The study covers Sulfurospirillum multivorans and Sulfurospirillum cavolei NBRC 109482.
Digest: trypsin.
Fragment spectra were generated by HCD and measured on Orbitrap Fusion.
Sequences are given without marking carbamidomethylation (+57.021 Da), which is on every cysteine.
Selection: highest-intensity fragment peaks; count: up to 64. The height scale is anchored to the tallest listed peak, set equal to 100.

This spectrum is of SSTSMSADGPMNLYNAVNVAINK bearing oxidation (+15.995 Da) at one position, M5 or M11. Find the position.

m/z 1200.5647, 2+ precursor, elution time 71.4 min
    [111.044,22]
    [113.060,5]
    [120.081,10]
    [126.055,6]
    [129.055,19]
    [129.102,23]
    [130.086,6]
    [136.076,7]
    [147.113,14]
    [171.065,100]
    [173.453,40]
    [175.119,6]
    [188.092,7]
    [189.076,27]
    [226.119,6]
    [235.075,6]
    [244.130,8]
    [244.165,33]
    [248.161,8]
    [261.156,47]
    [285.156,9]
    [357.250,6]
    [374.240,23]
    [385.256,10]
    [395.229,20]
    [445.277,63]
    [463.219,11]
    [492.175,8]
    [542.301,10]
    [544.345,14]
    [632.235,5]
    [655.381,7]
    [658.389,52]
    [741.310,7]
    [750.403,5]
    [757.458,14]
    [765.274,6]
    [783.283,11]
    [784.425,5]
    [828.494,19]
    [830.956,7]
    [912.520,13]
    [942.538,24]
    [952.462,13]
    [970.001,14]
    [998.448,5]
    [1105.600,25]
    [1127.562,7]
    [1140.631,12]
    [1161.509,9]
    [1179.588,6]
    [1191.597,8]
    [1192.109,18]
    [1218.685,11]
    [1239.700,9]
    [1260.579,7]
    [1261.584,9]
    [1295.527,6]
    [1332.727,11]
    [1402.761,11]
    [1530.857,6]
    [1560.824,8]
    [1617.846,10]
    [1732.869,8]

M5 bears the modification, and the peptide is SSTSM[+15.9949]SADGPMNLYNAVNVAINK. Fits M5, not M11: b8 at 783.283, y14 at 1560.824 and y15 at 1617.846.

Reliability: confident
Peak annotations: 445.277 = y4 | 658.389 = y6 | 261.156 = y2 | 1105.600 = y10 | 942.538 = y9 | 374.240 = y3 | 129.102 = y1-H2O | 828.494 = y8 | 757.458 = y7 | 544.345 = y5 | 147.113 = y1 | 783.283 = b8 | 1218.685 = y11 | 1332.727 = y12 | 1617.846 = y15 | 285.156 = int. NAV | 244.130 = y2-NH3 | 492.175 = b5-H2O | 1560.824 = y14 | 1732.869 = y16 | 136.076 = Imm-Y | 765.274 = b8-H2O | 1295.527 = b13 | 130.086 = y1-NH3 | 235.075 = int. SM[+15.9949]